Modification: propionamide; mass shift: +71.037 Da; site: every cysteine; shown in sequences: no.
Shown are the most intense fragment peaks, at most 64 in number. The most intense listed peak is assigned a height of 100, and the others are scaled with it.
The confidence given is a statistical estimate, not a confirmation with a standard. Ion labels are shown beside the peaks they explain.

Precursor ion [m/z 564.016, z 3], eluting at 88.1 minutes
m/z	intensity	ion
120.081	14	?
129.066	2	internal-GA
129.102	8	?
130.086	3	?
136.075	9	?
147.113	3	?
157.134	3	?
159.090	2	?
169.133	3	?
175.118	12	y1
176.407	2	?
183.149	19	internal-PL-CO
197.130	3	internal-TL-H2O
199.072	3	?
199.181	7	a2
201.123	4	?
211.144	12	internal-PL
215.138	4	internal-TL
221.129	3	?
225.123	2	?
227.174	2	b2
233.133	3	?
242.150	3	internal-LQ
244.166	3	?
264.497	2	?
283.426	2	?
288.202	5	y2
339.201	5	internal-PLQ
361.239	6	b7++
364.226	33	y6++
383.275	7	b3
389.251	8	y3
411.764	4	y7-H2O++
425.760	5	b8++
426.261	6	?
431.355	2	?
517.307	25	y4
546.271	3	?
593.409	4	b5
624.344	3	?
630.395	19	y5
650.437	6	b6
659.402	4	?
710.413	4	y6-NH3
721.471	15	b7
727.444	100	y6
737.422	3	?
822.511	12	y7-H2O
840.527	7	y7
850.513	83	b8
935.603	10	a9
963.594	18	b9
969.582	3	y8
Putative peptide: LLRPLGAELPLQTLR
ID confidence: firm
Elemental formula: C77H136N22O20
Bond coverage: 12 of 14
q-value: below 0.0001
From protein: Peroxisomal sarcosine oxidase (PIPOX, Q29RU9)
Residues: 209-223
Neutral mass: 1689.026 Da
Residues the ladder does not order: P4-L5

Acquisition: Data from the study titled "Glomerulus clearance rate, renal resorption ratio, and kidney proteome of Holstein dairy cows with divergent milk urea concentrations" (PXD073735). Species of origin: Bos taurus. Conditions of this sample: strain: German Holstein; material: kidney cortex and medulla; medium: total mixed ration, 15% crude protein. For digestion, trypsin was used. These spectra were measured on Q Exactive HF.